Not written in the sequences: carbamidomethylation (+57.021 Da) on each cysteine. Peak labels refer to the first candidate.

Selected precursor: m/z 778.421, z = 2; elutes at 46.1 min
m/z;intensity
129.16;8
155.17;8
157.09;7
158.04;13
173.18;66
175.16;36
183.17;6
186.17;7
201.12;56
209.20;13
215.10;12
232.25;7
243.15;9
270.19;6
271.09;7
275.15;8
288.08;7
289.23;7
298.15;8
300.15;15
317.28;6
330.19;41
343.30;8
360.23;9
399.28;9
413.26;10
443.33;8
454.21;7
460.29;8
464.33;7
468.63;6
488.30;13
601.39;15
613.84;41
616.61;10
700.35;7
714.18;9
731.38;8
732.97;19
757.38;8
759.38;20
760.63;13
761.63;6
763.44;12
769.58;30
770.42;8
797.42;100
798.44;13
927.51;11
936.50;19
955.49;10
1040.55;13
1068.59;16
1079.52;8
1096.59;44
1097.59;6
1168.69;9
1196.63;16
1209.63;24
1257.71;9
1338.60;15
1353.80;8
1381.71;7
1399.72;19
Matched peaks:
175.16: y1
232.25: y2
360.23: y3
488.30: y4
601.39: y5
700.35: y6
797.42: y7
399.28: y7 2+
613.84: y10 2+
201.12: b2
330.19: b3
443.33: b4
759.38: b6
955.49: b8
1068.59: b9
1196.63: b10
1381.71: b12
157.09: y1-H2O
158.04: y1-NH3
215.10: y2-NH3
936.50: y8-NH3
1096.59: y9-NH3
1209.63: y10-NH3
183.17: b2-H2O
173.18: a2
731.38: a6
927.51: a8
1168.69: a10
1353.80: a12
769.58: precursor-H2O 2+
798.44: y7 M+1
1097.59: y9-NH3 M+1
Proposed peptides:
1. SLELCRPVLQQGR 0.99
PTMs: only the fixed ones | Backbone bonds with an ion: 10 of 12 | Protein: Clathrin heavy chain 1 (CLTC, Q00610) | Residues: 432-444 | Observed mass: 1554.827 Da | Order not shown by the fragments: S1-L2, C5-R6

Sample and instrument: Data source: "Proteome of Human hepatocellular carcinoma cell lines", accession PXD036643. Derived from Homo sapiens. The digesting enzyme was trypsin. Instrument: Q Exactive HF (fragmentation by HCD). Expect fragment mass errors of up to 0.5 m/z.